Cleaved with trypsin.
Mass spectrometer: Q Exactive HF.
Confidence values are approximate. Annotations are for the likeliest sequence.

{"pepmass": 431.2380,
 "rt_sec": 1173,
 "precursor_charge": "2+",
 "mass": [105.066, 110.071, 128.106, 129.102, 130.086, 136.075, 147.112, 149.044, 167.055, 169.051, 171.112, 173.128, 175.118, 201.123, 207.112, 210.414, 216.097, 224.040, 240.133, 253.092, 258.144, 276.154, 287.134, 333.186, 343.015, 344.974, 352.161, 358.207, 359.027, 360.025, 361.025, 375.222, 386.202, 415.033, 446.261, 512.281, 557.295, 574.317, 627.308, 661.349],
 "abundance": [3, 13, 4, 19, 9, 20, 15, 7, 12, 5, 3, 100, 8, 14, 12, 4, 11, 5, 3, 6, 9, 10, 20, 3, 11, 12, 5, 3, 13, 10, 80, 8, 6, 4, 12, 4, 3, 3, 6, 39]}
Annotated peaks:
129.10 y_1-H2O+
130.09 y_1-NH3+
147.11 y_1+
171.11 internal AV
173.13 a_2+
201.12 b_2+
216.10 internal SQ
258.14 y_2-H2O+
276.15 y_2+
287.13 internal SQA
375.22 y_3+
386.20 internal SQAV
446.26 y_4+
557.30 y_5-NH3+
574.32 y_5+
661.35 y_6+
First choice: SLSQAVEK
Chance of being right: 0.99
Runners-up: -
Formula: C36H64N10O14
Precursor mass error: +1.3 ppm
Share of listed intensity explained: 53%
Bond coverage: 6 of 7
Order not shown by the fragments: S1-L2